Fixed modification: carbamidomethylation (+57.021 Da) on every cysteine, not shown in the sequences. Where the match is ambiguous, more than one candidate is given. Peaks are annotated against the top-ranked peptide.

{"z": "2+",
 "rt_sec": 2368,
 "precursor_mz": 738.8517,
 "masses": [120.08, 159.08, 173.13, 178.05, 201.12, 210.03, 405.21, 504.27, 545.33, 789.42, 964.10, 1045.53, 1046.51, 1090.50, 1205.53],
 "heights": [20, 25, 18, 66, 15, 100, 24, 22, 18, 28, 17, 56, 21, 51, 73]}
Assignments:
405.21	y4
504.27	y5
789.42	y7
1090.50	y10
1205.53	y11
159.08	b2
173.13	int(SL-CO)
201.12	int(SL)
Candidate peptides:
  ASLDGDEWVVNGSK: fairly high
PTMs: none | Formula: C63H97N17O24 | Calculated monoisotopic mass: 1475.6892 Da | Error: -0.3 ppm | Measured neutral mass: 1475.689 Da

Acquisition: Organism(s): Amycolatopsis mediterranei S699. Sample details: material: cells. Proteins were subjected to digestion with trypsin. Spectra from Q Exactive.